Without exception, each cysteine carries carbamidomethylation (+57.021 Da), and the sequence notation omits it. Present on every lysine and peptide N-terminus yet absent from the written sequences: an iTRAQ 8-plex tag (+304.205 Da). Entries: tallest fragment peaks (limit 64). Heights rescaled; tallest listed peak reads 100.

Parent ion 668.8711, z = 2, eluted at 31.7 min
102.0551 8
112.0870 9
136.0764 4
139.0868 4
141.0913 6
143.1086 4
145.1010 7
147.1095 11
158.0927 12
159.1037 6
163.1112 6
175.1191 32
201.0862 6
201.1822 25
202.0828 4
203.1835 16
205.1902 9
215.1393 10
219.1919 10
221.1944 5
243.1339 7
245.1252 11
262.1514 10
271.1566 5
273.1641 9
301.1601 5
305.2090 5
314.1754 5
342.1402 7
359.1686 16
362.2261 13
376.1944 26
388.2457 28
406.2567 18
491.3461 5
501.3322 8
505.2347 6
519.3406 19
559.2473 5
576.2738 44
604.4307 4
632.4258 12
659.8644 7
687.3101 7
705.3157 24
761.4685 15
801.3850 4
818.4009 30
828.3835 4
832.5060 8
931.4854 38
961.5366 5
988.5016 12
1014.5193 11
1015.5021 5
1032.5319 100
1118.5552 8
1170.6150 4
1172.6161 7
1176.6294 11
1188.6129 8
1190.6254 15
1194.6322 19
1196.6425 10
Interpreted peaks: 175.12 -> y1, 262.15 -> y2, 376.19 -> y3, 505.23 -> y4, 576.27 -> y5, 705.32 -> y6, 818.40 -> y7, 931.49 -> y8, 406.26 -> b1, 519.34 -> b2, 632.43 -> b3, 761.47 -> b4, 832.51 -> b5, 961.54 -> b6, 158.09 -> y1-NH3, 245.13 -> y2-NH3, 359.17 -> y3-NH3, 559.25 -> y5-NH3, 687.31 -> y6-H2O, 801.39 -> y7-NH3, 501.33 -> b2-H2O, 491.35 -> a2, 604.43 -> a3, 659.86 -> precursor-H2O 2+, 201.09 -> int EA, 202.08 -> int NS, 215.14 -> int LE-CO, 243.13 -> int LE, 102.06 -> imm E, 112.09 -> imm R-NH3
Top candidate: TLLEAENSR
Estimated confidence: firm, 99%
Close rivals: nothing close
Modifications: only the fixed ones | Theoretical neutral mass: 1335.7301 Da | Precursor mass error: -1.8 ppm | Matched intensity: 50% | Cleavages seen: 8 of 8 | Precursor neutral mass: 1335.728 Da | Residues whose order the peaks leave open: none

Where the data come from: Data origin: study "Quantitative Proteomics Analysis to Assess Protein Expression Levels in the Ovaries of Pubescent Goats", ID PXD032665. Sample: Capra hircus. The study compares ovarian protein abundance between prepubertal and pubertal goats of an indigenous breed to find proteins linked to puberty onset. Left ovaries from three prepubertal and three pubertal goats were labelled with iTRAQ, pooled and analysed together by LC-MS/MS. Recorded for this sample: strain: Anhui white goat; material: ovary; itraq mix: prepubertal and pubertal ovaries. Proteins were proteolysed with trypsin. Run on Q Exactive HF.